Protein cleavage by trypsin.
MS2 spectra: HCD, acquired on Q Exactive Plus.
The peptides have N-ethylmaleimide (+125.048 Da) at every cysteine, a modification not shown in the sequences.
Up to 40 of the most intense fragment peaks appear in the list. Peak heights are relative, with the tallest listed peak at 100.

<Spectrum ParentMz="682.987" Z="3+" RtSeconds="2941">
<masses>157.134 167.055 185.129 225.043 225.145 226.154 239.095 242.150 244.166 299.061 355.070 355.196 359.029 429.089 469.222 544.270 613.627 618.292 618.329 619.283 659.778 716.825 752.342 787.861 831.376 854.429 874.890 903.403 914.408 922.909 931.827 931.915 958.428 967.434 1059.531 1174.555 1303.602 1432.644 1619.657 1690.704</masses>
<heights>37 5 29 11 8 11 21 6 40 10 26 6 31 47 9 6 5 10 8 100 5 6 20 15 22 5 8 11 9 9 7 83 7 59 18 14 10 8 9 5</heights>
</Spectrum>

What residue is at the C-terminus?
Lysine, K.

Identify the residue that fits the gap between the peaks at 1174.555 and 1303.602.
Gap of 129.047 observed, consistent with residue mass 129.043 for glutamate (E).

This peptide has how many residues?
The peptide is 21 residues long.

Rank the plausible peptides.
IAGGSSAAEEDGAEEKTAEPK
Confidence: very strong

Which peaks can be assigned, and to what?
931.915: y19^2; 967.434: y20^2; 244.166: y2; 157.134: a2; 185.129: b2; 831.376: y16^2; 752.342: y14^2; 1059.531: y10; 787.861: y15^2; 1174.555: y11; 226.154: y2-H2O; 903.403: y18^2; 1303.602: y12; 922.909: y19-H2O^2; 1432.644: y13; 874.890: y17^2; 958.428: y20-H2O^2; 355.196: y3-H2O; 716.825: y13^2; 242.150: b3; 544.270: b7

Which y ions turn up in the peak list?
y2, y10, y11, y12, y13, y14, y15, y16, y17, y18, y19 and y20.

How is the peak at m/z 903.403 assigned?
Peak m/z 903.403 -> y18^2: the last 18 residues (GSSAAEEDGAEEKTAEPK), charge 2+.

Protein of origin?
Nuclear pore complex protein Nup50 (Nup50, Q7K0D8), residues 48 to 68.